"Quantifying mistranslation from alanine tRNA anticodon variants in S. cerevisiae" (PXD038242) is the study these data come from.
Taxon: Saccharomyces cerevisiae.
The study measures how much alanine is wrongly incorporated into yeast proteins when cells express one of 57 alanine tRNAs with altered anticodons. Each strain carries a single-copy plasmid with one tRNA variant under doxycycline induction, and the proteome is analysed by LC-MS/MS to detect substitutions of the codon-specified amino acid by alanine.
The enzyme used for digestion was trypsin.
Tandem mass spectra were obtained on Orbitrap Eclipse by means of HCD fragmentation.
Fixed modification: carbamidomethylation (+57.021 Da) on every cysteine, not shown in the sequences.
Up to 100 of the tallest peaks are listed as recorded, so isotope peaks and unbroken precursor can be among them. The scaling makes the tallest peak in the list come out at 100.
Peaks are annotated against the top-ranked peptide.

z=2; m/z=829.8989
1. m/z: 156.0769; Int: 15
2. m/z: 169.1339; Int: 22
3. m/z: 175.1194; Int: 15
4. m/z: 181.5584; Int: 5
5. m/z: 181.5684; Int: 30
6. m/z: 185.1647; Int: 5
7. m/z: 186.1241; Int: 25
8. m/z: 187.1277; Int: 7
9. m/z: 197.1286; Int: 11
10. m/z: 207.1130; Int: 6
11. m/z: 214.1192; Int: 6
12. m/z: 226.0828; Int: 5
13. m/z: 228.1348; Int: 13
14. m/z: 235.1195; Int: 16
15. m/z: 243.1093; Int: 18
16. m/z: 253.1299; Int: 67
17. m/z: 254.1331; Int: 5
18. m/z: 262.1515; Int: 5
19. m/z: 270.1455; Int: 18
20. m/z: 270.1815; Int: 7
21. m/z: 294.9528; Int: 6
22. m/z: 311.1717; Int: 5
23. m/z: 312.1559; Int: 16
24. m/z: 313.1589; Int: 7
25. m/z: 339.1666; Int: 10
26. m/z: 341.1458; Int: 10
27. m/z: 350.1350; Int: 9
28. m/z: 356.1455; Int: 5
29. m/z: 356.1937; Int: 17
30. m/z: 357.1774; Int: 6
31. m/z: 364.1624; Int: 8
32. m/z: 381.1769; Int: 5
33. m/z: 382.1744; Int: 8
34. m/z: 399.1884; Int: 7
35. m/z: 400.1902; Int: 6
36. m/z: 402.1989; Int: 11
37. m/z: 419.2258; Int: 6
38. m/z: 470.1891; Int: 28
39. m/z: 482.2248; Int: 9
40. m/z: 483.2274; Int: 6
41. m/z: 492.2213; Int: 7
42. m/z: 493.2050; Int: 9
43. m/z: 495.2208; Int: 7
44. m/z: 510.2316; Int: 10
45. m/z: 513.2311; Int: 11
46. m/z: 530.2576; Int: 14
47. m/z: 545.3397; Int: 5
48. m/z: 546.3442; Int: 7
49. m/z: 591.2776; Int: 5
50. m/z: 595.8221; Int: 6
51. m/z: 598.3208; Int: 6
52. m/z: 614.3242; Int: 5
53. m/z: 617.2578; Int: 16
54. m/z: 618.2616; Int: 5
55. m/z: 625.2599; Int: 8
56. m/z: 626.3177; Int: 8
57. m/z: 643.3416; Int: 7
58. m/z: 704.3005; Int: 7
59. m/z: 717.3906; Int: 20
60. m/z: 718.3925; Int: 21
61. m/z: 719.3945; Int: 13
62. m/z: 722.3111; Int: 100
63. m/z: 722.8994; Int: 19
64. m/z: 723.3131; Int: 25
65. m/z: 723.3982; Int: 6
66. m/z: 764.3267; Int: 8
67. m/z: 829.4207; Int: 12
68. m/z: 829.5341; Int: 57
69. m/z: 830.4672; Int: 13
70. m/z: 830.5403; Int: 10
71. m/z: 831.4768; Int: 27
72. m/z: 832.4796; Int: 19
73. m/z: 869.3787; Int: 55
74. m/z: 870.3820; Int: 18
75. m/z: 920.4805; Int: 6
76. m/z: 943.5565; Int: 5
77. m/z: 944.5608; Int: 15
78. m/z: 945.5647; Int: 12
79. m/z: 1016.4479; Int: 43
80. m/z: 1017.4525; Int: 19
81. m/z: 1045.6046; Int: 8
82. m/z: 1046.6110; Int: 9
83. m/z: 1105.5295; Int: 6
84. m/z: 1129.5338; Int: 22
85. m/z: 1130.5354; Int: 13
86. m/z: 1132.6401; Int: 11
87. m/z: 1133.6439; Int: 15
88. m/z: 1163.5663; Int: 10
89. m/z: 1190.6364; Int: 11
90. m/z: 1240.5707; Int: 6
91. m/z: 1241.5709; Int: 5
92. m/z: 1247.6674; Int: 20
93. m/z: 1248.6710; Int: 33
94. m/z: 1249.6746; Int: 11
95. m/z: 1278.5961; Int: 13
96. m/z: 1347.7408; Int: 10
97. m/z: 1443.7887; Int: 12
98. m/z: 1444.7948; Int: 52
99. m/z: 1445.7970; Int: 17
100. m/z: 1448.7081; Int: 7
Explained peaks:
* 156.0769 = y1
* 253.1299 = y2
* 382.1744 = y3
* 510.2316 = y4
* 625.2599 = y5
* 722.3111 = y6
* 869.3787 = y7
* 1016.4479 = y8
* 1129.5338 = y9
* 402.1989 = b4
* 530.2576 = b5
* 643.3416 = b6
* 235.1195 = y2-H2O
* 364.1624 = y3-H2O
* 492.2213 = y4-H2O
* 493.2050 = y4-NH3
* 704.3005 = y6-H2O
* 1240.5707 = y10-NH3
* 270.1455 = b3-H2O
* 513.2311 = b5-NH3
* 626.3177 = b6-NH3
* 341.1458 = internal PDQ
* 356.1937 = internal LNQ
* 470.1891 = internal PDQE
* 254.1331 = y2 isotope
* 723.3131 = y6 isotope
* 870.3820 = y7 isotope
* 1017.4525 = y8 isotope
* 1130.5354 = y9 isotope
* 1241.5709 = y10-NH3 isotope
Possible identities:
1. SSLNQLFFPDQEPH - 0.99
Elemental formula: C75H107N19O24 | Backbone bonds with an ion: 10 of 13 | Source protein: Mitochondrial oxaloacetate transport protein (OAC1, P32332) | Protein's organism: Saccharomyces cerevisiae | Neutral mass: 1657.783 Da